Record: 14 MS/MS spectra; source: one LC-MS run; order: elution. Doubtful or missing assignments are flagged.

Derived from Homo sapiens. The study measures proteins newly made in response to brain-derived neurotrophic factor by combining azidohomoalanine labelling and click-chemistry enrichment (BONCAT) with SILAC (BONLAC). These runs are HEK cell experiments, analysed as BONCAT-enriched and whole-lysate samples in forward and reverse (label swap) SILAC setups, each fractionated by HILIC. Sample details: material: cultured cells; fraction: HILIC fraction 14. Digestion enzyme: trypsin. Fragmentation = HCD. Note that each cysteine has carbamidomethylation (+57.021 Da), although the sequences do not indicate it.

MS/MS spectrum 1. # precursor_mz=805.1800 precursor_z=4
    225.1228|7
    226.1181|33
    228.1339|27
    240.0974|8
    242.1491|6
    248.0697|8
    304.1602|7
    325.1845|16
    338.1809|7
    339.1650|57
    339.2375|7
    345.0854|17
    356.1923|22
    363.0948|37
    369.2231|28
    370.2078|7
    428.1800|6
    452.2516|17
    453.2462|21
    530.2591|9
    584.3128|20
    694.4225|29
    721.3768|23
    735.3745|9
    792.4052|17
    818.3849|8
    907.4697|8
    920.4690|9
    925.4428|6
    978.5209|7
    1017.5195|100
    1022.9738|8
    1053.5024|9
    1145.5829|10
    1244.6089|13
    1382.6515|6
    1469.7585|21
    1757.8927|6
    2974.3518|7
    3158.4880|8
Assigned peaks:
226.1181,int(QP)
228.1339,b2
242.1491,int(QL)
325.1845,int(VQP)
338.1809,b3-H2O
339.1650,b3-NH3
339.2375,int(PLK)
356.1923,b3
369.2231,y3
370.2078,int(QLQ)
452.2516,b4-NH3
453.2462,int(QVQP)
584.3128,y5
694.4225,int(PLKQVQ)
721.3768,y6
735.3745,y13++
792.4052,y7
907.4697,b24+++
920.4690,y8
978.5209,b17-NH3++
1017.5195,y9
1145.5829,y10
1469.7585,y13
Candidates:
- QVQLQQEAEPLKQVQPQVQPQAHSQPPR via the M+1 peak (prob. 90%)

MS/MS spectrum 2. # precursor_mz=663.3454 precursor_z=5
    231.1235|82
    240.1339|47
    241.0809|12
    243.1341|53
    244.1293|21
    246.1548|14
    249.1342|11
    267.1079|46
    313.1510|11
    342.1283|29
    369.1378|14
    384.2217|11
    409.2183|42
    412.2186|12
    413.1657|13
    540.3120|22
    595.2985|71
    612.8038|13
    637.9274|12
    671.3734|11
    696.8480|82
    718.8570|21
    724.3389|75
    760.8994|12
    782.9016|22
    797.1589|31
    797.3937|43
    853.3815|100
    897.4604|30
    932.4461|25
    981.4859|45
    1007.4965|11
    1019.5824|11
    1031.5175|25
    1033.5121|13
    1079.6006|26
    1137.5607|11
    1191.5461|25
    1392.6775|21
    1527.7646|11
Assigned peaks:
243.1341,int(EL)
244.1293,int(DK)
246.1548,y2
249.1342,b2-NH3
267.1079,int(HE)
313.1510,int(PASG)
384.2217,int(KPAS)
409.2183,y3
412.2186,int(DKPA)
540.3120,b9++
595.2985,y4
612.8038,y10++
696.8480,y12++
724.3389,y5
760.8994,y13++
782.9016,b13++
797.3937,y20+++
853.3815,y6
981.4859,y7
1079.6006,b9
1137.5607,y9
1392.6775,y12
Candidates:
- KHELLNSTREDLQLDKPASGVKEEWYAR (prob. 90%)

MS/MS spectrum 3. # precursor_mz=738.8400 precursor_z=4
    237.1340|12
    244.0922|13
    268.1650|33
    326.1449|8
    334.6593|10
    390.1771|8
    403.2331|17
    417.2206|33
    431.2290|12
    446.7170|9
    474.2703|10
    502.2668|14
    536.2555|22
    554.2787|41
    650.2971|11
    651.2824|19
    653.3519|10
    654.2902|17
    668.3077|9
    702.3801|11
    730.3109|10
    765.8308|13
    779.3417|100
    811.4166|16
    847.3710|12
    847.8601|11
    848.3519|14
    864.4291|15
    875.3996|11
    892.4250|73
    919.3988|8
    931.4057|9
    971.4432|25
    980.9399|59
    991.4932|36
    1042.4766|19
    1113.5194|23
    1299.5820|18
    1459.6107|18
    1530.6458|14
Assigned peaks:
237.1340,b2
244.0922,int(QD)
268.1650,int(PGL)
326.1449,b6++
390.1771,b7++
417.2206,y4
431.2290,int(PGLY)
446.7170,b8++
502.2668,int(PGLYA)
536.2555,b5
554.2787,y5
650.2971,y13++
651.2824,b6
653.3519,y6
654.2902,y19+++
730.3109,y14++
765.8308,y15++
779.3417,b7
811.4166,y8
864.4291,a8
875.3996,b8-NH3
892.4250,b8
971.4432,y9
980.9399,y19++
991.4932,b9
1042.4766,y10
1113.5194,y11
1299.5820,y13
1459.6107,y14
1530.6458,y15
Candidates:
- HVNGQDQIVPGLYACGEAACASVHGANR via the M+1 peak (prob. 90%)

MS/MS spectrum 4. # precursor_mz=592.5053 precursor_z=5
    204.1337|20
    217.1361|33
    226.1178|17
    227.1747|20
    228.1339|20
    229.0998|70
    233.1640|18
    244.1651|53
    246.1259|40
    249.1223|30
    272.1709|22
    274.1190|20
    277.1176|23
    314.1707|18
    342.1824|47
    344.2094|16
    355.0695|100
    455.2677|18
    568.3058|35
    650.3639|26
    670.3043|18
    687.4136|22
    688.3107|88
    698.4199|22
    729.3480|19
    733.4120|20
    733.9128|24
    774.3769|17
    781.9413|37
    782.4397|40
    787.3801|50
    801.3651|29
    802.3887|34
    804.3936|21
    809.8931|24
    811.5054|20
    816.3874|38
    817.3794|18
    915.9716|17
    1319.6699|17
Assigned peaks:
204.1337,y2
342.1824,int(PMI)
344.2094,y6++
455.2677,int(PMIL)
670.3043,b6-H2O
687.4136,y6
688.3107,b6
787.3801,b7
809.8931,y14++
915.9716,y16++
Candidates:
- VKDTEDVPMILVGNKCDLEDERVVGK (prob. 60%)

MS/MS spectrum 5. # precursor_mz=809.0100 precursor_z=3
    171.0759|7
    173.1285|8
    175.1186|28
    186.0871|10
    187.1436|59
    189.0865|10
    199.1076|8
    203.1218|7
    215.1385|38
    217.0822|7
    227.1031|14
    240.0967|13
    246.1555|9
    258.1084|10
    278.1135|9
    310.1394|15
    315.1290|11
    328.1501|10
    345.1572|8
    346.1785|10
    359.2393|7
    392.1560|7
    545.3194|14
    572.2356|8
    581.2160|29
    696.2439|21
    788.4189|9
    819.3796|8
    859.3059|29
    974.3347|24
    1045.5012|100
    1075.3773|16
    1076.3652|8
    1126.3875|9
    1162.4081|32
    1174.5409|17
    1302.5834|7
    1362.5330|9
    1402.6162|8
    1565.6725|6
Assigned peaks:
171.0759,int(ST-H2O)
175.1186,y1
187.1436,a2
189.0865,int(ST)
199.1076,int(PE-CO)
215.1385,b2
217.0822,int(TD)
227.1031,int(PE)
278.1135,int(NY)
310.1394,int(PET-H2O)
328.1501,int(PET)
345.1572,int(MVN)
346.1785,b3
392.1560,int(NYN)
581.2160,y4
696.2439,y5
859.3059,y6
974.3347,y7
1075.3773,y8
1162.4081,y9
1362.5330,y11
Candidates:
- TIMVNYNPETVSTDYDMCDR via the M+1 peak (prob. 85%)

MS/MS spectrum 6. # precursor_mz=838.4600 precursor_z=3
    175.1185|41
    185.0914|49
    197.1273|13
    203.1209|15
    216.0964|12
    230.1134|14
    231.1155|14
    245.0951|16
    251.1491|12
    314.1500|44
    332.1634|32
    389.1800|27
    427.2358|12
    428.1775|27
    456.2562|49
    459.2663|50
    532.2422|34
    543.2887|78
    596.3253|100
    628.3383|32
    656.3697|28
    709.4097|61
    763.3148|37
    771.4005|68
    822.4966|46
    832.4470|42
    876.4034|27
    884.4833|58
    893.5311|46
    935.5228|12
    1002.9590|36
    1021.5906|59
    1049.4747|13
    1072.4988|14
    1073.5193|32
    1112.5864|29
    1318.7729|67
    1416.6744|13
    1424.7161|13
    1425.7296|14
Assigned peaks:
175.1185,y1
185.0914,int(PS)
230.1134,b2
251.1491,int(HL)
459.2663,y4
596.3253,y5
709.4097,y6
822.4966,y7
832.4470,precursor-H2O+++
893.5311,y8
1021.5906,y9
Candidates:
- QTTSNLGHLN[Deamidated]KPSIQALIHGLNR (prob. 35%)
- QTTSNLGHLNKPSIQALIHGLNR via the M+1 peak (prob. 30%)
- QTTSN[Deamidated]LGHLNKPSIQALIHGLNR (prob. 20%)

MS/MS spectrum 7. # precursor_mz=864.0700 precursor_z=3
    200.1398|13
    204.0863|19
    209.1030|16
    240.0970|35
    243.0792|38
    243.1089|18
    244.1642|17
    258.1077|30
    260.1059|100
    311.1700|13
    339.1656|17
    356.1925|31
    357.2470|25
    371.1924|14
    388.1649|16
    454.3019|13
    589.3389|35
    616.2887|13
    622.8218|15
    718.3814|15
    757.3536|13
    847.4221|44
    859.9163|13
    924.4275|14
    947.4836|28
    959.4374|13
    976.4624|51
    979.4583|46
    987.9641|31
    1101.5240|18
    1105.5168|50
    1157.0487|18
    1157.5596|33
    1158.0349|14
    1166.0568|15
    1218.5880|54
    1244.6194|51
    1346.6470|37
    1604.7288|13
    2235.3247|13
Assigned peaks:
240.0970,int(QE-H2O)
243.0792,b2-NH3
258.1077,int(QE)
260.1059,b2
371.1924,int(IQE)
388.1649,b3
589.3389,y5
718.3814,y6
847.4221,y7
959.4374,y8-NH3
976.4624,y8
979.4583,y16-NH3++
987.9641,y16++
1105.5168,y9
1157.0487,y19-H2O++
1157.5596,y19-H2O++ iso1
1166.0568,y19++
1218.5880,y10
1346.6470,y11
1604.7288,y13
Candidates:
- MQQN[Deamidated]IQELEEQLEEEESARQK (prob. 40%)
- MQQ[Deamidated]NIQELEEQLEEEESARQK (prob. 40%)
- MQQNIQELEEQLEEEESARQK via the M+1 peak (prob. 20%)

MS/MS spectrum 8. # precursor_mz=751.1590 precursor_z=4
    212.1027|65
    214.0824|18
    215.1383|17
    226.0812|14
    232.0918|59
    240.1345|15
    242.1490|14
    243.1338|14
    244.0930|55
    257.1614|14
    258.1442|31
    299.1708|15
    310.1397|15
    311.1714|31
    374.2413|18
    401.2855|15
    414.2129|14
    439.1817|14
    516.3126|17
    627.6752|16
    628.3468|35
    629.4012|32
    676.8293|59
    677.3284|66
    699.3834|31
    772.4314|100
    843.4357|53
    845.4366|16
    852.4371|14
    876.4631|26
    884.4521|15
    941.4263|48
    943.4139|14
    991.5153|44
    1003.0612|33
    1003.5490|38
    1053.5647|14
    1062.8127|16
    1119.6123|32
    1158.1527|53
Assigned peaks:
214.0824,b3-H2O
232.0918,b3
257.1614,y2-H2O
258.1442,y2-NH3
311.1714,int(NVP)
374.2413,y3
772.4314,y20+++
876.4631,b17-H2O++
991.5153,y8
1003.0612,y17++
1119.6123,y9
1158.1527,y20++
Candidates:
- SGSLENVPNVGVNKNIFLKDQNIFVQK (prob. 60%)

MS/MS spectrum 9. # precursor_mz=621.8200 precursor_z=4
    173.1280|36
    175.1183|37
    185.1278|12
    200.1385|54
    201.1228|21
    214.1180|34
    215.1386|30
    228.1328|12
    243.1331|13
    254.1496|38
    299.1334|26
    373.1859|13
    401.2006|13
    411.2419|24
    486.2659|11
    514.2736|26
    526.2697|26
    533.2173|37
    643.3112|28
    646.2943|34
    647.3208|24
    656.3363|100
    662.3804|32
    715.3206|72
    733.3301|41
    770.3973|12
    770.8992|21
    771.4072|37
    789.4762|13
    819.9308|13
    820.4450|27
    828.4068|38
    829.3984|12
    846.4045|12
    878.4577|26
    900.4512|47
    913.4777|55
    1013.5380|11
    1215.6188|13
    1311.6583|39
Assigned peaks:
173.1280,int(LS-CO)
175.1183,y1
185.1278,int(AL)
200.1385,int(NL-CO)
201.1228,int(LS)
215.1386,int(LE-CO)
228.1328,int(NL)
243.1331,int(LE)
299.1334,int(PSN)
373.1859,int(PFGA)
486.2659,int(PFGAL)
514.2736,y4
533.2173,b5
643.3112,y5
646.2943,b6
647.3208,y11-H2O++
656.3363,y11++
715.3206,b7-H2O
733.3301,b7
770.3973,y13++
770.8992,y13++ iso1
771.4072,y6
819.9308,y14++
828.4068,b8-H2O
846.4045,b8
900.4512,y7
1013.5380,y8
1311.6583,y11
Candidates:
- CPFGALSIVN[Deamidated]LPSNLEKETTHR (prob. 99%)

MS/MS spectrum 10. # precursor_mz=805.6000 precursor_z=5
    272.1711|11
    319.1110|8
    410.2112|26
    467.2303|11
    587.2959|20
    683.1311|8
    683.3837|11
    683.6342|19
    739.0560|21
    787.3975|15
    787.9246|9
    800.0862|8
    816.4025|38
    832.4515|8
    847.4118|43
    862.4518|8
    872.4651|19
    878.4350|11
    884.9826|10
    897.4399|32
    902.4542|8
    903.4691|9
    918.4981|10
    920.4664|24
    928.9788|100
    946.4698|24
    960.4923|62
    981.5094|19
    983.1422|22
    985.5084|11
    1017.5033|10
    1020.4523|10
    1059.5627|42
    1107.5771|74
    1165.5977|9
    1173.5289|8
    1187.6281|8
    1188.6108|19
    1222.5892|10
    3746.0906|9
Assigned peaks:
587.2959,b5
787.3975,y13++
832.4515,y7
847.4118,b7
920.4664,y15-NH3++
928.9788,y15++
960.4923,b8
985.5084,y16++
1059.5627,b9
1107.5771,y18++
1187.6281,b10
1188.6108,y10
1222.5892,y20++
Candidates:
- IKANCPYIVQFGSTDDPFLPWKEQQEVADRLETK via the M+1 peak (prob. 85%)
- IKANCPYIVQ[Deamidated]FGSTDDPFLPWKEQQEVADRLETK (prob. 5%)

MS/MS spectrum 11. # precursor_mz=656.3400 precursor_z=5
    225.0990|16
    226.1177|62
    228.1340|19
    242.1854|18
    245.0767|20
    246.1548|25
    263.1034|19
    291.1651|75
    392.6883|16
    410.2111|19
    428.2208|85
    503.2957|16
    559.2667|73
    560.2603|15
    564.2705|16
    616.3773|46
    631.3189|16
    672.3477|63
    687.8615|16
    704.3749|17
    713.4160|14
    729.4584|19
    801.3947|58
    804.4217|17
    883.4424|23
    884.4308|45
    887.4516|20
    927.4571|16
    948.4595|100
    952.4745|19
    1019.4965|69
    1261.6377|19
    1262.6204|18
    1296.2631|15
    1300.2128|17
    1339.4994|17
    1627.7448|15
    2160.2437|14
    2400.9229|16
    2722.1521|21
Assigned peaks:
225.0990,int(HS)
228.1340,int(NL)
242.1854,b2
245.0767,int(DE)
263.1034,int(FD)
291.1651,y3
392.6883,y7-NH3++
410.2111,y4-H2O
428.2208,y4
559.2667,y5
631.3189,y11++
672.3477,y6
687.8615,y12++
704.3749,b12-NH3++
713.4160,b6
801.3947,y7
887.4516,b15++
948.4595,y8
1019.4965,y9
1261.6377,y11
Candidates:
- KIKVDEFVTHNLSFDEINKAFELMHSGK via the M+1 peak (prob. 65%)
- KIKVDEFVTHN[Deamidated]LSFDEINKAFELMHSGK (prob. 20%)
The 1 Da shift has two readings: isotope or deamidation.

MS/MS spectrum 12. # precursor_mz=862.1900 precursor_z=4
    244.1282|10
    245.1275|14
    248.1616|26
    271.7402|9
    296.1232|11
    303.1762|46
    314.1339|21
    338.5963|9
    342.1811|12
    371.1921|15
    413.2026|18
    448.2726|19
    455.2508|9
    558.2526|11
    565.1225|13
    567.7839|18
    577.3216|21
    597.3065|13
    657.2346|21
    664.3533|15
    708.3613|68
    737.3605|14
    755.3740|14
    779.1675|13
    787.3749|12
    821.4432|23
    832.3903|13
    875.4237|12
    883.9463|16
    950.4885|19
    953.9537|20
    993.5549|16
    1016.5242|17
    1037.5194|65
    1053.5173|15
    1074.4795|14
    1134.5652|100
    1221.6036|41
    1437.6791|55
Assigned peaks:
244.1282,int(DK)
248.1616,y2
296.1232,int(ESP-H2O)
314.1339,int(ESP)
371.1921,int(IEQ)
448.2726,y4
567.7839,y10++
577.3216,y5
708.3613,y6
737.3605,b7-H2O
755.3740,b7
821.4432,y7
875.4237,b23+++
883.9463,b15++
950.4885,y8
1037.5194,y9
1134.5652,y10
1221.6036,y11
1437.6791,y13
Candidates:
- TTSNTLHYIHIEQLDKISESPSEIMESLTK via the M+1 peak (prob. 90%)

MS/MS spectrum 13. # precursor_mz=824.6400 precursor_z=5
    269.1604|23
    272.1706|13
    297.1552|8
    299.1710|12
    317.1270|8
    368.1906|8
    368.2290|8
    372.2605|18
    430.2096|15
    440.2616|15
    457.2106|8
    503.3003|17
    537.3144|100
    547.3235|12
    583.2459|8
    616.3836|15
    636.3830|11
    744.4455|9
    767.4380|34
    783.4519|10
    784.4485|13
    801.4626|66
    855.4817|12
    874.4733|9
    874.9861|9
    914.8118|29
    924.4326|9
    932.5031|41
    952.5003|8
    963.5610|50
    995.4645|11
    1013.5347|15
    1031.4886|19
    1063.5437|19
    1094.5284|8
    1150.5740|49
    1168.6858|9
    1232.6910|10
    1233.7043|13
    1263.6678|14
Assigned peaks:
299.1710,int(GQL)
317.1270,int(MGQ)
368.2290,b3-H2O
372.2605,y3
430.2096,int(MGQL)
503.3003,y4
583.2459,int(PQGGQD)
616.3836,y5
744.4455,y6
767.4380,b13++
784.4485,y7-NH3
801.4626,y7
855.4817,b7
874.4733,b15++
914.8118,b25+++
932.5031,y8
952.5003,b26+++
1063.5437,y9
1150.5740,y10
1168.6858,b10
1263.6678,y11
Candidates:
- KKEIIQDVTLHDLDVANARPQGGQDILSMMGQLMKPK via the M+1 peak (prob. 90%)

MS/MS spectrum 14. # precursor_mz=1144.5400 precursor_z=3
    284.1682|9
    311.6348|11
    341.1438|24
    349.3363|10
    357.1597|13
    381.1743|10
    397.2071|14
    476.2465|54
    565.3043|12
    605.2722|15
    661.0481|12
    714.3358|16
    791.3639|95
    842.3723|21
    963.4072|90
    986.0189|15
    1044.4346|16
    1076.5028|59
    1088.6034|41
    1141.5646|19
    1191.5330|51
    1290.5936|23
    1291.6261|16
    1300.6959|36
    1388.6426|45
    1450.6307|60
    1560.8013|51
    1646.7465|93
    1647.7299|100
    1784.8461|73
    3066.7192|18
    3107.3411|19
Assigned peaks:
357.1597,int(PVC)
397.2071,int(PGIE)
476.2465,y4
791.3639,y6
963.4072,y8
1076.5028,y9
1191.5330,y10
1290.5936,y11
1388.6426,b12
1450.6307,y12
1646.7465,y14
1784.8461,b16
Candidates:
- TQADLDSLVRECPGIEPVCVDLGDWEATER via the M+1 peak (prob. 90%)